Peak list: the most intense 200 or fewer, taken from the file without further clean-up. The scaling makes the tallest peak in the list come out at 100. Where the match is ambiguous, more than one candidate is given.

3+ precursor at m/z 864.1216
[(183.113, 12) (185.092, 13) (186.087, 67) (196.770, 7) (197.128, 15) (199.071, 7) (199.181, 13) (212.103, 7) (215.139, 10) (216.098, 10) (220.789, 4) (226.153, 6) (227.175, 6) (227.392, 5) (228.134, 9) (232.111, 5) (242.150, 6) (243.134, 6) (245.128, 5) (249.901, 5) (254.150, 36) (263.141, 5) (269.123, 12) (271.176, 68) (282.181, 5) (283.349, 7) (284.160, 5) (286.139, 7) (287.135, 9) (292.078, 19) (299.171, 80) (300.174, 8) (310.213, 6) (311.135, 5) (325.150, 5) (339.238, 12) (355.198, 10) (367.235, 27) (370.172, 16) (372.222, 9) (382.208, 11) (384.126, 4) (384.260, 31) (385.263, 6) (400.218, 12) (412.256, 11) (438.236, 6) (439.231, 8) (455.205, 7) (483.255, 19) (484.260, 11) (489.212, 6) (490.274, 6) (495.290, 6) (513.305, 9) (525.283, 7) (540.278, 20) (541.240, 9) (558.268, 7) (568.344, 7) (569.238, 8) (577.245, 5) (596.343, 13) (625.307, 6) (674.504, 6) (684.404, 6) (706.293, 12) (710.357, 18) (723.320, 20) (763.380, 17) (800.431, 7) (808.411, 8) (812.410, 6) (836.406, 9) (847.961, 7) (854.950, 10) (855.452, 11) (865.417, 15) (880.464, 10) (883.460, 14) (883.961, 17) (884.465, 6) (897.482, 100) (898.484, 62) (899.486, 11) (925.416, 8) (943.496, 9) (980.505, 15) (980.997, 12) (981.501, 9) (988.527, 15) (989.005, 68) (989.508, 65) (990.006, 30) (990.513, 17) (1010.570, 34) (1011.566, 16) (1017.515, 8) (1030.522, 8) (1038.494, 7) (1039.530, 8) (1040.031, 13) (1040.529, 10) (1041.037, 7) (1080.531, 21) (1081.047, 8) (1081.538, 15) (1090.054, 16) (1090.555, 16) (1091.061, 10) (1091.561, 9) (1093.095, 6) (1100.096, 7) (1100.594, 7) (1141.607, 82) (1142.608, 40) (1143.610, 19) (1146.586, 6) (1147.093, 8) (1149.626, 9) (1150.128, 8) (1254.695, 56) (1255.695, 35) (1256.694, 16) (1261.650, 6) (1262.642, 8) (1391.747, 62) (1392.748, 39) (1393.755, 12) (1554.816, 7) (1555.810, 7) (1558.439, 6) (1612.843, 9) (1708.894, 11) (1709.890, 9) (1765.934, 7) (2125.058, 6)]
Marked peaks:
ion	m/z
y3	439.231
y4	540.278
y6	800.431
y7	897.482
y8	1010.570
y9	1141.607
y10	1254.695
y11	1391.747
y12	1554.816
y14	1708.894
y14^2+	854.950
y15^2+	883.460
y17^2+	989.005
y18^2+	1039.530
y19^2+	1090.054
y20^2+	1146.586
b3	186.087
b4	299.171
b5	412.256
b6	513.305
y7-NH3	880.464
y17-NH3^2+	980.505
y18-H2O^2+	1030.522
y19-H2O^2+	1081.047
b6-H2O	495.290
b7-H2O	596.343
b9-NH3	808.411
a4	271.176
a5	384.260
internal LT-H2O	197.128
internal LL-CO	199.181
internal PN	212.103
internal LT	215.139
internal LL	227.175
internal GAL	242.150
internal PF	245.128
internal PNG	269.123
internal TPNG	370.172
internal PGYH	455.205
b4 13C	300.174
a5 13C	385.263
y14^2+ 13C	855.452
y15^2+ 13C	883.961
y15^2+ 13C2	884.465
y7 13C	898.484
y7 13C2	899.486
y17^2+ 13C	989.508
y17^2+ 13C2	990.006
y17^2+ 13C3	990.513
y8 13C	1011.566
y18^2+ 13C	1040.031
y18^2+ 13C2	1040.529
y18^2+ 13C3	1041.037
y19^2+ 13C	1090.555
y19^2+ 13C2	1091.061
y19^2+ 13C3	1091.561
y9 13C	1142.608
y9 13C2	1143.610
y20^2+ 13C	1147.093
y10 13C	1255.695
y10 13C2	1256.694
y11 13C	1392.748
y11 13C2	1393.755
y12 13C	1555.810
y14 13C	1709.890
Sequences that fit: {"GGALLTTPNGPGYHIMLPFITTYR": 0.99}
Molecular formula: C120H184N30O32S
Share of listed intensity explained: 68%
Cleavages seen: 16 of 23
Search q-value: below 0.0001
Source protein: Erlin-1 (erlin1, A0A8C4DJ37)
Organism: Dicentrarchus labrax
Precursor neutral mass: 2589.343 Da

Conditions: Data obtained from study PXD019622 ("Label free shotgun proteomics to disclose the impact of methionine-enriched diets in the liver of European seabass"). Origin (species): Dicentrarchus labrax. The proteins had been digested by trypsin. Tandem mass spectra were obtained on Q Exactive.